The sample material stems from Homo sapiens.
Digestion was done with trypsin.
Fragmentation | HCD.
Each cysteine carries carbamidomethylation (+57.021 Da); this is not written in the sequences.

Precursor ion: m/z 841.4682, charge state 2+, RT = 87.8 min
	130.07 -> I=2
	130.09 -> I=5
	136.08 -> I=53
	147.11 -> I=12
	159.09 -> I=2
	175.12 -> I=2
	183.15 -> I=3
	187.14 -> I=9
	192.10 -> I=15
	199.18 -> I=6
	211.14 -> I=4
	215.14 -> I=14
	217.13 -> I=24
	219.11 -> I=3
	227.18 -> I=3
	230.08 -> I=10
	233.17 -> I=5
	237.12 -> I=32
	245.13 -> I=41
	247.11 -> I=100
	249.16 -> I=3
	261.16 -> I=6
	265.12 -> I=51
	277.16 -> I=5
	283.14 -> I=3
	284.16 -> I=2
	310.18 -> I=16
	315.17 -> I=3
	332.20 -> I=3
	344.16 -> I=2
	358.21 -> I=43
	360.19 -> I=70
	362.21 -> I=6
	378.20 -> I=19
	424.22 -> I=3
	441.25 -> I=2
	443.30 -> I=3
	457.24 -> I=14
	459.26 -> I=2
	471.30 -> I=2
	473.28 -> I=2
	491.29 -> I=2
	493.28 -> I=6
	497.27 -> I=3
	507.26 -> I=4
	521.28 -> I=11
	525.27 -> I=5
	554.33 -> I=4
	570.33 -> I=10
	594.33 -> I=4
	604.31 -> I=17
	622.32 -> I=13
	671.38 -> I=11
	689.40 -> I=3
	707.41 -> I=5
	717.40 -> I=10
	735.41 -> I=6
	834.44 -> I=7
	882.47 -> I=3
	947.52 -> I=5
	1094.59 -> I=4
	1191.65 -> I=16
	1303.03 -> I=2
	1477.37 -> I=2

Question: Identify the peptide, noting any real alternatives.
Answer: YTLLPFLYTLFYK 0.99

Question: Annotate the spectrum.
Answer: y1-NH3 (130.09), immonium Y (136.08), y1 (147.11), int. LP-CO (183.15), int. TL-CO (187.14), int. LL-CO (199.18), int. LP (211.14), int. TL (215.14), int. PF-CO (217.13), int. LL (227.18), int. FL-CO (233.17), a2 (237.12), int. PF (245.13), b2-H2O (247.11), int. LY-CO (249.16), int. FL (261.16), b2 (265.12), int. LY (277.16), y2 (310.18), int. LPF (358.21), b3-H2O (360.19), int. TLF (362.21), b3 (378.20), int. FLY (424.22), y3 (457.24), int. LLPF (471.30), b4-H2O (473.28), b4 (491.29), int. PFLY (521.28), int. FLYT (525.27), y4 (570.33), int. PFLYT (622.32), y5 (671.38), a6 (707.41), b6-H2O (717.40), b6 (735.41), y6 (834.44), y7 (947.52), y8 (1094.59), y9 (1191.65)

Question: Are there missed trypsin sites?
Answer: Count: 0.

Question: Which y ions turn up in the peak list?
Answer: y1, y2, y3, y4, y5, y6, y7, y8 and y9.

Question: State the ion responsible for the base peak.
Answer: The peak at m/z 247.11 belongs to b2-H2O, i.e. the first 2 residues (YT), charge 1+ after loss of water.